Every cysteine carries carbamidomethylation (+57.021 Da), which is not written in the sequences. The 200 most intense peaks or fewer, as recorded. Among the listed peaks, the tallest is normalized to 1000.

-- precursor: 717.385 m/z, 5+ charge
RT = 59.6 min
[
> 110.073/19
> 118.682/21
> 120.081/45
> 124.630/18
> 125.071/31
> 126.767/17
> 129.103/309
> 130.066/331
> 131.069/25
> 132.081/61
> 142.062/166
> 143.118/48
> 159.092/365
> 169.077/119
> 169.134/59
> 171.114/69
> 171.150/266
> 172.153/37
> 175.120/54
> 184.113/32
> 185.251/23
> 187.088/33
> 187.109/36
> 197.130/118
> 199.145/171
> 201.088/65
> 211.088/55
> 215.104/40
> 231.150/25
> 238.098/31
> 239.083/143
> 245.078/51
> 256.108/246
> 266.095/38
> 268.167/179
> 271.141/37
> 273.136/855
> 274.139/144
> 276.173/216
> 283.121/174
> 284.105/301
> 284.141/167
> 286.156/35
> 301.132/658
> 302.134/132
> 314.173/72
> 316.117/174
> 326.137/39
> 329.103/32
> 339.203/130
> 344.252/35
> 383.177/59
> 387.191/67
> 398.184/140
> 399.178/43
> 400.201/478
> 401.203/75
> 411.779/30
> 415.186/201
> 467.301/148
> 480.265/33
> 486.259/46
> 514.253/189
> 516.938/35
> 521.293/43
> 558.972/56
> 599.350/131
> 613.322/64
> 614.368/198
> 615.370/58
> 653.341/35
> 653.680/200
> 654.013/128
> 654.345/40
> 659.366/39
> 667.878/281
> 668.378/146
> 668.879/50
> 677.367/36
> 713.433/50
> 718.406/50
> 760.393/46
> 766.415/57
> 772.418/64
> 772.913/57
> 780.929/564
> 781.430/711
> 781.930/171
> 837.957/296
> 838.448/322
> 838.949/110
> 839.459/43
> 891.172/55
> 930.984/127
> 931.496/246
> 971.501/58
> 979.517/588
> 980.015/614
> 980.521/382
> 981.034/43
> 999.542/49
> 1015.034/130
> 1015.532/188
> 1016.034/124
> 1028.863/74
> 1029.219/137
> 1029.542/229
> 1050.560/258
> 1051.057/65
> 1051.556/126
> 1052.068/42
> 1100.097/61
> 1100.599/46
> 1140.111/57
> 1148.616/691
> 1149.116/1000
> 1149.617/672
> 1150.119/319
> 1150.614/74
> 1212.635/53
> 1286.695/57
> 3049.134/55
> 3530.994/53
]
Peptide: NWVVAEDVVFKPVAAPWNPEHWLQRPQLTR
ID confidence: 99%
Not ruled out: none in contention
Modifications: none
Molecular formula: C168H248N46O42
Share of listed intensity explained: 74%
Backbone bonds with an ion: 16 of 29
Taxon: Homo sapiens
Measured neutral mass: 3581.889 Da
Residues whose order the peaks leave open: N1-W2, A5-K11, P19-E20, W22-R25, P26-L28
Fragment matches: imm H at 110.073 | imm F at 120.081 | int(VA-CO) at 143.118 | imm W at 159.092 | int(PV-CO) at 169.134 | int(VA) at 171.114 | int(VV-CO) at 171.150 | int(VV-CO)+i at 172.153 | y1 at 175.120 | int(DV-CO) at 187.109 | int(PV) at 197.130 | int(VV) at 199.145 | int(AE) at 201.088 | int(DV) at 215.104 | int(ED) at 245.078 | int(PVA) at 268.167 | a2 at 273.136 | a2+i at 274.139 | y2 at 276.173 | b2-H2O at 283.121 | b2-NH3 at 284.105 | int(PW) at 284.141 | int(WV) at 286.156 | b2 at 301.132 | b2+i at 302.134 | int(DVV) at 314.173 | int(AED) at 316.117 | int(PQL) at 339.203 | b3-NH3 at 383.177 | int(PWN) at 398.184 | b3 at 400.201 | b3+i at 401.203 | int(VAED) at 415.186 | y13(3+) at 558.972 | y9(2+) at 599.350 | y5 at 614.368 | y5+i at 615.370 | y15(3+) at 653.341 | y10-NH3(2+) at 659.366 | y10(2+) at 667.878 | y10(2+)+i at 668.378 | y10(2+)+2i at 668.879 | y12-NH3(2+) at 772.418 | y12-NH3(2+)+i at 772.913 | y12(2+) at 780.929 | y12(2+)+i at 781.430 | y12(2+)+2i at 781.930 | y13(2+) at 837.957 | y14(2+) at 930.984 | y15(2+) at 979.517 | y15(2+)+i at 980.015 | y15(2+)+2i at 980.521 | y16(2+) at 1015.034 | y16(2+)+i at 1015.532 | y16(2+)+2i at 1016.034 | y26(3+) at 1028.863 | y17(2+) at 1050.560 | y17(2+)+i at 1051.057 | y17(2+)+2i at 1051.556 | y18(2+) at 1100.097 | y18(2+)+i at 1100.599 | y19-NH3(2+) at 1140.111 | y19(2+) at 1148.616 | y19(2+)+i at 1149.116 | y19(2+)+2i at 1149.617 | y19(2+)+3i at 1150.119

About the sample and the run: The sample is from Homo sapiens. The enzyme used for digestion was trypsin. Fragmentation: HCD.